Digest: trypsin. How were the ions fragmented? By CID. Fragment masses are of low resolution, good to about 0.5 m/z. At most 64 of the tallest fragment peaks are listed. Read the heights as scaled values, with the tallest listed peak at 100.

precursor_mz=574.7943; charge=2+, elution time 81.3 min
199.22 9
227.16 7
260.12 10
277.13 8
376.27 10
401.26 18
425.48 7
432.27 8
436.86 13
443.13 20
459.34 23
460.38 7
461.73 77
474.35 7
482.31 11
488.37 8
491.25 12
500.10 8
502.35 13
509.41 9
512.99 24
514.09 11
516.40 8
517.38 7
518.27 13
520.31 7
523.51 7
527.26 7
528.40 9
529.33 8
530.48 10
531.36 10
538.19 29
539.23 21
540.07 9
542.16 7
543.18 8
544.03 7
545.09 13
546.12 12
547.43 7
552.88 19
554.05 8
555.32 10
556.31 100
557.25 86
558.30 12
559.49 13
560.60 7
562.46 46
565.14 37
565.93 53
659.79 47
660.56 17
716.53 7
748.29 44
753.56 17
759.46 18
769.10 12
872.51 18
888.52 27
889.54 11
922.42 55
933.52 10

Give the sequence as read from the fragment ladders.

Precursor neutral mass is 1147.574 Da (m/z 574.7943, charge state 2+).

Starting from water plus a proton (19.018), the y series reads from the C-terminus:
y? 376.27: +357.25 = residues left unassigned
y? 491.25: +114.98 = D
y? 562.46: +71.21 = A
y? 748.29: +185.83 = W
y? 922.42: +174.13 = perhaps S + S
End of the y ladder to MH+: 226.16 = perhaps E + P, or L/I + L/I (order unknown)

b series, read from the N-terminus, starting from a proton (1.007):
b2 227.16: +226.15 = perhaps E + P, or L/I + L/I (order unknown)
b? 401.26: +174.10 = perhaps S + S

These singly charged ions give only part of the sequence: [226.15][174.10]WAD[357.25].

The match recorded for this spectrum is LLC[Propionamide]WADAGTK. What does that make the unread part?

LL accounts for the 226.15 gap (calc. 226.168).
C[Propionamide] accounts for the 174.10 gap (calc. 174.046).
AGTK accounts for the 357.25 gap (calc. 357.201).
Calculated mass 1147.570 Da; observed 1147.574 Da.

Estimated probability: 90%
Peak annotations:
461.73	y8++
922.42	y8
565.93	p-H2O++
562.46	y6
748.29	y7
401.26	b3
518.27	y9++
491.25	y5
376.27	y4
199.22	a2
474.35	y5-NH3
227.16	b2